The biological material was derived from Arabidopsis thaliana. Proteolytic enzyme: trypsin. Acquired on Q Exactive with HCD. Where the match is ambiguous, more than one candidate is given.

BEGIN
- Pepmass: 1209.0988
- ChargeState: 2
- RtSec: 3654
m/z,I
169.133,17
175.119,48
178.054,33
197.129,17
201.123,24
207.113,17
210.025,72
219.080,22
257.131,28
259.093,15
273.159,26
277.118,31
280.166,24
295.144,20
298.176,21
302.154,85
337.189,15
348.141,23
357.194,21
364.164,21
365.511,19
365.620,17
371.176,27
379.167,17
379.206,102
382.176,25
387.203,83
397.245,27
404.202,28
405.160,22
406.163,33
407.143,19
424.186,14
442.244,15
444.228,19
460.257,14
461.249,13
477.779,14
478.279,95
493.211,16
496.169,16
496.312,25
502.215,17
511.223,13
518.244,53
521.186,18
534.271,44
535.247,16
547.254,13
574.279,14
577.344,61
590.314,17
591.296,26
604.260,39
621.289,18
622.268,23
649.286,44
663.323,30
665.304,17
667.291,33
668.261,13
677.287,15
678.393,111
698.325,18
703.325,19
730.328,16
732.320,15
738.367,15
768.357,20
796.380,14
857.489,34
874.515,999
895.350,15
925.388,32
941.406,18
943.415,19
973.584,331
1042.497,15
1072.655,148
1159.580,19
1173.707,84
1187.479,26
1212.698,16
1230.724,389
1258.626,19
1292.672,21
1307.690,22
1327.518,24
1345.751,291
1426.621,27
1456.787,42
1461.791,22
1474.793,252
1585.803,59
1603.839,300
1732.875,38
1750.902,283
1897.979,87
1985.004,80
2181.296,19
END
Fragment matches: y1 +R 175.119 | y3 +GF 379.206 | y4 +V 478.279 | y5 +V 577.344 | y6 +T 678.393 | y8 +PV 874.515 | y9 +V 973.584 | y10 +V 1072.655 | y11 +T 1173.707 | y12 +G 1230.724 | y13 +D 1345.751 | y14 +E 1474.793 | y15 +E 1603.839 | y16 +F 1750.902 | y17 +F 1897.979 | y18 +S 1985.004 | b3 +LGM 302.154 | b6 +MSF 667.291 | b8 +FE 943.415 | b10 +ED 1187.479 | y4-17 461.249 | y8-17 857.489 | y14-18 1456.787 | b5-18 502.215 | b6-18 649.286 | b8-18 925.388 | b13-18 1426.621 | int. VP-28 169.133 | int. VP 197.129 | int. TV 201.123 | int. MS 219.080 | int. EE 259.093 | int. FE 277.118 | int. PVT-18 280.166 | int. FF 295.144 | int. PVT 298.176 | int. SFF-18 364.164 | int. SFF 382.176 | int. TVVP 397.245 | int. FEE 406.163 | int. GMMS 407.143 | int. FFE 424.186 | int. PVTVV 496.312 | int. SFFE 511.223 | int. FEED 521.186
Ranking:
#1 LGMMSFFEEDGTVVPVTVVGFR | firm
Modified residues: none | Elemental formula: C110H169N25O32S2 | Error: +1.0 ppm | Intensity explained: 77% | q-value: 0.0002 | Neutral mass: 2416.183 Da | Residues the ladder does not order: L1-M3, P15-V16, G20-F21